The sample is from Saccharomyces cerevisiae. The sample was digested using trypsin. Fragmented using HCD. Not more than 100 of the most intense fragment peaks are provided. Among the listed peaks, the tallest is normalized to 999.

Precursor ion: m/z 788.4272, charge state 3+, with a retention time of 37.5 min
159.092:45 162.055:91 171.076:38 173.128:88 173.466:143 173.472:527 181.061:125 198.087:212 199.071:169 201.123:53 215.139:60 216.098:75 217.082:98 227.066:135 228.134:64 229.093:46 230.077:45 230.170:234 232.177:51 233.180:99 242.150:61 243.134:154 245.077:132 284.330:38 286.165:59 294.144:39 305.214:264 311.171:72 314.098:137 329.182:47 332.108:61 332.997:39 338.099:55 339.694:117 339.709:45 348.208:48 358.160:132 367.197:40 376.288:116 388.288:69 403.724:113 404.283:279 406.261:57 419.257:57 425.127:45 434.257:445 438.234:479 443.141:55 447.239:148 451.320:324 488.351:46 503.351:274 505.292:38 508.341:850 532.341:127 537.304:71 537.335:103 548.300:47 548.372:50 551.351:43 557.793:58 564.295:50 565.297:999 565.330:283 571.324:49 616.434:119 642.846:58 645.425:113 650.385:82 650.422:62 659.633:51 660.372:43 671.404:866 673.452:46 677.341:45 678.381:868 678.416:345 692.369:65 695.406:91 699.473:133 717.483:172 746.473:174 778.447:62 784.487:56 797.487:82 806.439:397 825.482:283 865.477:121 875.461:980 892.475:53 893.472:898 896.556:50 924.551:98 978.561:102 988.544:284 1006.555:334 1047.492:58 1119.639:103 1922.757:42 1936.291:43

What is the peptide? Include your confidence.
[+304.2054]-EMLQSIIEDESIYGK[+304.2054]
Probability correct: 0.99
Also possible: none found

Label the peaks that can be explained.
y1+ at 451.320 | y2+ at 508.341 | y3+ at 671.404 | y4+ at 784.487 | b1+ at 434.257 | b2+ at 565.297 | b3+ at 678.381 | b4+ at 806.439 | b5+ at 893.472 | b6+ at 1006.555 | b7+ at 1119.639 | b3-H2O+ at 660.372 | b5-H2O+ at 875.461 | b6-H2O+ at 988.544 | a1+ at 406.261 | a2+ at 537.304 | a3+ at 650.385 | a4+ at 778.447 | a5+ at 865.477 | a6+ at 978.561 | internal-SI-CO at 173.128 | internal-QS-H2O at 198.087 | internal-ES-H2O at 199.071 | internal-SI at 201.123 | internal-IE-CO at 215.139 | internal-QS at 216.098 | internal-ES at 217.082 | internal-ED-H2O at 227.066 | internal-LQ at 242.150 | internal-IE at 243.134 | internal-ED at 245.077 | internal-LQS-H2O at 311.171 | internal-DES-H2O at 314.098 | internal-LQS at 329.182 | internal-DES at 332.108 | internal-IED at 358.160 | whole tag at 305.214

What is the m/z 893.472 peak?
What appears at m/z 893.472 is b5+, namely the first 5 residues (EMLQS), charge 1+.

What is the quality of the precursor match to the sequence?
The deviation from the calculated m/z of 788.4257 is +2.0 ppm.